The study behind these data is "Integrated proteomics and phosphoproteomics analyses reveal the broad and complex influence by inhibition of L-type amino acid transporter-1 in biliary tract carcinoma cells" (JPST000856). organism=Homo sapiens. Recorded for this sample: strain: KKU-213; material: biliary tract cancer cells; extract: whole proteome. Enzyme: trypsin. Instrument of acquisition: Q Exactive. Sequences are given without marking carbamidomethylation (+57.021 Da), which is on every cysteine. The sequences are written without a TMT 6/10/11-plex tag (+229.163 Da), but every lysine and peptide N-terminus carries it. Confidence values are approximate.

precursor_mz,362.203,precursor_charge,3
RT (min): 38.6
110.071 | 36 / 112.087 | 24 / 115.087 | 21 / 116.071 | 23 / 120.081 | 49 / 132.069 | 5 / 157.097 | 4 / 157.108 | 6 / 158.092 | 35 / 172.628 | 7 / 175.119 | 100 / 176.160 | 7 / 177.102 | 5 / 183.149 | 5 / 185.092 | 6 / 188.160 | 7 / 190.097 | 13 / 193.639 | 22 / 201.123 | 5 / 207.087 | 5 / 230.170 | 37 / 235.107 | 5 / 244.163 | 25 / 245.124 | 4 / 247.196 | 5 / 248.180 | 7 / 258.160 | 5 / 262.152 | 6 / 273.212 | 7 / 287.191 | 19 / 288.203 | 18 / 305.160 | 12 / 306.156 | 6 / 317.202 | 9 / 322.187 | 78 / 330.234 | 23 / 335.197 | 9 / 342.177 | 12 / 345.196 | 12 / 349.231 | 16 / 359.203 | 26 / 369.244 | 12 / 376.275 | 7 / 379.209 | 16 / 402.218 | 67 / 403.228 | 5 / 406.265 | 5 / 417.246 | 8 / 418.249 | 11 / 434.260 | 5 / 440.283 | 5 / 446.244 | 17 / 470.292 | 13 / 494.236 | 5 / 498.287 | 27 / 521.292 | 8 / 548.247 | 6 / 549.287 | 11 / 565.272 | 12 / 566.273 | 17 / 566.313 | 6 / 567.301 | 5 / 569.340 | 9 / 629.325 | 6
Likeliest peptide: SEVHDLR - 0.75; alternatively SEVDHLR - 0.20
The fragments do not clearly separate these candidates.
Annotation (top candidate):
175.119: y1
288.203: y2
403.228: y3
317.202: b1
446.244: b2
157.108: y1-18
158.092: y1-17
418.249: a2
110.071: immonium H
112.087: immonium R-17
230.170: whole tag